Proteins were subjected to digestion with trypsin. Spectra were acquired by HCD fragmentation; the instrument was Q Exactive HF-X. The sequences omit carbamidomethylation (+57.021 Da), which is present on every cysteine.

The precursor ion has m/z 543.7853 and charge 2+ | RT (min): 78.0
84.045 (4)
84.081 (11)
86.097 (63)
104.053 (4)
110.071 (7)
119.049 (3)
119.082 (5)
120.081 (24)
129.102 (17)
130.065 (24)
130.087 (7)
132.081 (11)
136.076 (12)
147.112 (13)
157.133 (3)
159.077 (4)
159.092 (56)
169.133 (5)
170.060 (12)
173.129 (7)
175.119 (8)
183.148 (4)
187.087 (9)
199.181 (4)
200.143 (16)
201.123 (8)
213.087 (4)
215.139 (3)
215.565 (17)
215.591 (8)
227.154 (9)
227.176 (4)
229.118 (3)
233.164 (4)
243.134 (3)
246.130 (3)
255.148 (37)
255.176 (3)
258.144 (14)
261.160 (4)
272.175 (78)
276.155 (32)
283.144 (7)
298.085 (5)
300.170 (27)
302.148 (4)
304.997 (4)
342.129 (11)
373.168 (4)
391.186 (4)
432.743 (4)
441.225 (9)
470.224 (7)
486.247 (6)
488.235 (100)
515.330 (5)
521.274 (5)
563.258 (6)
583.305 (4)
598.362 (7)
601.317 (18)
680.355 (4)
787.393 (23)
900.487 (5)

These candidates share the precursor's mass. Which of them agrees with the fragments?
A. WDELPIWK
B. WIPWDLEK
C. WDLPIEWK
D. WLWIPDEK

WLWIPDEK, choice D. Matched b and y fragment ions: 2 for A, 6 for B, 2 for C and 9 for D.

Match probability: 0.99
Annotated peaks:
y(4)+ 488.235
a(2)+ 272.175
Imm-L/I 86.097
Imm-W 159.092
y(2)+ 276.155
b(2)+ 300.170
y(6)+ 787.393
y(5)+ 601.317
y(1)-H2O+ 129.102
y(2)-H2O+ 258.144
y(1)+ 147.112
Imm-K-NH3 84.081
internal PDE 342.129
y(4)-H2O+ 470.224
y(1)-NH3+ 130.087
b(3)+ 486.247
y(7)+ 900.487
internal PD 213.087
y(3)+ 391.186
y(3)-H2O+ 373.168
Imm-E-H2O 84.045
y(5)-H2O+ 583.305